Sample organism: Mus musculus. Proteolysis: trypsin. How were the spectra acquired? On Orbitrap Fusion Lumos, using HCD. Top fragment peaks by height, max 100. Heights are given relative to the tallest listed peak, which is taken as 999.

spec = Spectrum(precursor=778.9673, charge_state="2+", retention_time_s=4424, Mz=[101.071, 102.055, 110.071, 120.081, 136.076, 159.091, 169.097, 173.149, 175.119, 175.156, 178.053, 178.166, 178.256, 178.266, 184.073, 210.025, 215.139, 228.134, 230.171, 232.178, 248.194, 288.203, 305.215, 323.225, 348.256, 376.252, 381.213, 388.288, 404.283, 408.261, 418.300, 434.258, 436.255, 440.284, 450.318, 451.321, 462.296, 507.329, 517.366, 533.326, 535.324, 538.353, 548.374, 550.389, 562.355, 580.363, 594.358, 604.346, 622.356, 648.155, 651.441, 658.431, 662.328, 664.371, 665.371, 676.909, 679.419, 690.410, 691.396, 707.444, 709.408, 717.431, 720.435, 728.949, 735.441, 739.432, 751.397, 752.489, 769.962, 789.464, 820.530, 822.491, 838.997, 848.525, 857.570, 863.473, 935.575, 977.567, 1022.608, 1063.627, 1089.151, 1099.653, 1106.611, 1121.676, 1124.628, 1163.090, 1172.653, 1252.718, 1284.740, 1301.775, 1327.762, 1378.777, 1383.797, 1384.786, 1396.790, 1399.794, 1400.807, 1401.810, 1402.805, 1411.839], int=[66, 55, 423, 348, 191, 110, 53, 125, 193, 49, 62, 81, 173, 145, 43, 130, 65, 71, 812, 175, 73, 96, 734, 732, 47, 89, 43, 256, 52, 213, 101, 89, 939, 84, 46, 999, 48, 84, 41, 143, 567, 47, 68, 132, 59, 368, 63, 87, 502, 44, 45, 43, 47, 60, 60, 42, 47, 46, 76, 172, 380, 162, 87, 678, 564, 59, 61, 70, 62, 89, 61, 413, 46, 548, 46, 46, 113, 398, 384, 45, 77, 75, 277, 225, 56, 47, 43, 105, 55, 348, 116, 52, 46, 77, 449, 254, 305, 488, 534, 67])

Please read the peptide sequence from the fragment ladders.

The precursor, m/z 778.9673 with charge state 2+, has neutral mass 1555.920 Da.

Stepping through the y ions from the C-terminus, beginning from water plus a proton (19.018):
y1 451.321: +432.303 = K(+304.21)
y2 580.363: +129.042 = E
y3 709.408: +129.045 = maybe E
y4 822.491: +113.083 = L/I
y5 935.575: +113.084 = L/I
y6 1022.608: +87.033 = S
y7 1121.676: +99.068 = V
Subtract the last y ion from the whole peptide (MH+): 435.25 = M with the terminal +304.21

Stepping through the b ions from the N-terminus, beginning from a proton (1.007):
b1 436.255: +435.248 = M with the terminal +304.21
b2 535.324: +99.069 = V
b3 622.356: +87.032 = S
b4 735.441: +113.085 = L/I
b5 848.525: +113.084 = L/I
b6 977.567: +129.042 = maybe E
b7 1106.611: +129.044 = E
Last b ion to MH+ minus water: 432.31 = K(+304.21)

Partial sequence: [TMTpro]-MVSLL[129.042 Da]EK[TMTpro]. L stands for leucine or isoleucine, which have the same mass.

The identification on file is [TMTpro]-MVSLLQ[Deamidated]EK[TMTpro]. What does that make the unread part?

Gap 129.042 -> Q[Deamidated] (129.043)
The whole peptide comes to 1555.914 Da, against 1555.920 measured.

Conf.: 99%
Assignments:
y1	451.32
y2	580.36
y3	709.41
y4	822.49
y5	935.58
y6	1022.61
y7	1121.68
b1	436.26
b2	535.32
b3	622.36
b4	735.44
b5	848.53
b6	977.57
b7	1106.61
y2-H2O	562.36
y3-H2O	691.40
b3-H2O	604.35
b4-H2O	717.43
a1	408.26
a2	507.33
a3	594.36
a4	707.44
a5	820.53
p-H2O(2+)	769.96
Imm-E	102.06
tag ion	305.22